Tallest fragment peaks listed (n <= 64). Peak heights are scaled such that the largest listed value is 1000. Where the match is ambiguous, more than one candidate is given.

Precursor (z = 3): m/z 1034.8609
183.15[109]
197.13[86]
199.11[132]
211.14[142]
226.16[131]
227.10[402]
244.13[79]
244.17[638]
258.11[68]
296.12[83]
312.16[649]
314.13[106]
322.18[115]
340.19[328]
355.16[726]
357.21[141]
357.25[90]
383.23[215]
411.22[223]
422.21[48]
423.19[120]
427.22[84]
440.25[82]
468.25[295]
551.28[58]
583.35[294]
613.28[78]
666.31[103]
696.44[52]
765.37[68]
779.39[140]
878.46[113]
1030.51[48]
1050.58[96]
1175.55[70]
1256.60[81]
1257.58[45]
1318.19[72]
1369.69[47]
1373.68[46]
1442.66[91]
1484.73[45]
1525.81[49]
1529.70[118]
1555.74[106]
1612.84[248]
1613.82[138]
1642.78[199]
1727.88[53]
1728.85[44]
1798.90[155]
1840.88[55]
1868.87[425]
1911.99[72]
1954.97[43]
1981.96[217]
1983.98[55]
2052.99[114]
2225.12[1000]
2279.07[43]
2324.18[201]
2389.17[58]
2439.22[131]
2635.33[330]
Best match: LPEQPVDVPSEIADSSMTRPQELPELPK
Confidence: very high, 99%
Lower-ranked matches: none close
Modified residues: none
Calculated mass: 3101.5591 Da
Matched intensity: 75%
Bond coverage: 16 of 27
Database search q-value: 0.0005
Observed mass: 3101.561 Da
Order not shown by the fragments: L1-P2, P5-V6, P9-E11, S16-R19, P20-E22, P24-E25, P27-K28
Peak labels: a(2) = 183.15; int(PV) = 197.13; int(PE-CO) = 199.11; b(2) = 211.14; y(2)-H2O = 226.16; int(PE) = 227.10; y(2) = 244.17; int(EQ) = 258.11; int(PSE-H2O) = 296.12; int(PVD) = 312.16; int(PSE) = 314.13; b(3)-H2O = 322.18; b(3) = 340.19; int(PEQ) = 355.16; y(3) = 357.25; int(PVDV) = 411.22; int(PSEI) = 427.22; a(4) = 440.25; b(4) = 468.25; int(PEQPV) = 551.28; y(5) = 583.35; int(PSEIAD) = 613.28; int(PEQPVD) = 666.31; y(6) = 696.44; b(7) = 779.39; b(8) = 878.46; y(9) = 1050.58; b(25)++ = 1373.68; y(13) = 1525.81; y(14) = 1612.84; y(15) = 1727.88; y(16) = 1798.90; y(17) = 1911.99; b(19) = 2052.99; y(20) = 2225.12; y(21) = 2324.18; y(22) = 2439.22; y(24) = 2635.33

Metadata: Origin (species): Homo sapiens. Sample details: strain: SupT1; material: whole-cell lysate; dataset: whole-cell proteome. Digestion: trypsin. Acquired on Q Exactive. These are deconvoluted peaks, so an ion of higher charge, the precursor included, can appear at its 1+ m/z.